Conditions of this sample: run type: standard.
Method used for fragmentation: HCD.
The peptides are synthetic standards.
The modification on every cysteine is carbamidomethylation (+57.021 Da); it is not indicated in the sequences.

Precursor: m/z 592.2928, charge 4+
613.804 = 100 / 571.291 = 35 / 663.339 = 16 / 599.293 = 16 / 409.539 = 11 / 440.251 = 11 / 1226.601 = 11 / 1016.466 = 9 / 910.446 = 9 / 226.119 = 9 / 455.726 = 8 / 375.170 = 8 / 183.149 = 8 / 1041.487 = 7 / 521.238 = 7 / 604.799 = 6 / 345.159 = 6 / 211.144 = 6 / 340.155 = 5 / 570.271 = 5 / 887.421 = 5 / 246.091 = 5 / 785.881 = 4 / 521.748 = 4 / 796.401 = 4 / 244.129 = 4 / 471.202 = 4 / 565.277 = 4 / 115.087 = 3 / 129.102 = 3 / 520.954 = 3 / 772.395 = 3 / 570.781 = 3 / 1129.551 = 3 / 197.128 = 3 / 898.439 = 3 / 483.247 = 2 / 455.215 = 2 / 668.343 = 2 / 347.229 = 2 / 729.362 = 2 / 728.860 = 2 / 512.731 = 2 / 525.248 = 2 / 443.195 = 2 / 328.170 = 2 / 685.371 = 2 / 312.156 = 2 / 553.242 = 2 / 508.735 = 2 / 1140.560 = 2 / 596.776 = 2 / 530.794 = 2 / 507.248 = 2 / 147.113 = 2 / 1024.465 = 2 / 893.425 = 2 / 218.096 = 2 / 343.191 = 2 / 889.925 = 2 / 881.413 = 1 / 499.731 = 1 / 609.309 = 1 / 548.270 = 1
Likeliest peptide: KDPVMPQNMVPLEDSNSHSLK
ID confidence: 0.99
Other possibilities: none
Calculated monoisotopic mass: 2365.1406 Da; Mass error: +0.6 ppm; Matched intensity: 87%; Neutral mass: 2365.142 Da; Residues the ladder does not order: K1-D2, S15-H18, S19-L20
Peak identities: 147.113 y1, 347.229 y3, 772.395 y7, 887.421 y8, 1016.466 y9, 508.735 y9++, 1129.551 y10, 565.277 y10++, 1226.601 y11, 613.804 y11++, 409.539 y11+++, 663.339 y12++, 728.860 y13++, 785.881 y14++, 599.293 y16+++, 507.248 y18++++, 244.129 b2, 440.251 b4, 571.291 b5, 668.343 b6, 796.401 b7, 910.446 b8, 455.726 b8++, 1041.487 b9, 1140.560 b10, 570.781 b10++, 129.102 y1-H2O, 499.731 y9-H2O++, 604.799 y11-H2O++, 226.119 b2-H2O, 893.425 b8-NH3, 1024.465 b9-NH3, 512.731 b9-NH3++, 183.149 int. PL-CO, 197.128 int. PV, 211.144 int. PL, 218.096 int. NM-CO, 246.091 int. NM, 312.156 int. DPV, 328.170 int. PVM, 345.159 int. NMV, 443.195 int. DPVM, 455.215 int. PLED, 471.202 int. MPQN, 570.271 int. PQNMV, 729.362 y13++ M+1